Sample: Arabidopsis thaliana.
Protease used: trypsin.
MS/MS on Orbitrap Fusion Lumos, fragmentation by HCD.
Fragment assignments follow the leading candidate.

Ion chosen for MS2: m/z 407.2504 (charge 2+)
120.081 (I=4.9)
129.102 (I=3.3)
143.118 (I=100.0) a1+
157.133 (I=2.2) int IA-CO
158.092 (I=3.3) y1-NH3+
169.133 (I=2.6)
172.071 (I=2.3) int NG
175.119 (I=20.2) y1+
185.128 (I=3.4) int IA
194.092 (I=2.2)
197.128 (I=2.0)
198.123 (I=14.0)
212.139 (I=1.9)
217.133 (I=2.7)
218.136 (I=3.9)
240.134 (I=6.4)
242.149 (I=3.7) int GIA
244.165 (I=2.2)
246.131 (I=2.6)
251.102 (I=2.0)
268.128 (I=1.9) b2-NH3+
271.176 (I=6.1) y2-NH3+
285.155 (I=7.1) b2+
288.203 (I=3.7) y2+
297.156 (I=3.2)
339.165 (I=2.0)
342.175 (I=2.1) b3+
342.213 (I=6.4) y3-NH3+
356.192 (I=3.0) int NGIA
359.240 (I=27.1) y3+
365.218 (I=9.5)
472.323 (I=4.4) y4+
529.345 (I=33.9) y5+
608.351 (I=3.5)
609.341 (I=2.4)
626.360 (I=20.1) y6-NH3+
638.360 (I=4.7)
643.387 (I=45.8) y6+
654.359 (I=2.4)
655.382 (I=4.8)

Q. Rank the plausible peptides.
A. [Carbamidomethyl]-LNGIALR, probability 90%

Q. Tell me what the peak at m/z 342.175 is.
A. At m/z 342.175 the ion is b3+, which denotes the first 3 residues (LNG), charge 1+.

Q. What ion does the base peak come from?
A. m/z: 143.118 | Ion: a1+ | Description: the first residue (L), charge 1+, minus CO

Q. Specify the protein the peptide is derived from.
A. Glyceraldehyde-3-phosphate dehydrogenase GAPA1, chloroplastic (GAPA1, P25856), residues 288 to 294; the same sequence is also encoded elsewhere (other genes: 7).

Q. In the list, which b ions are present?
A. b2 and b3.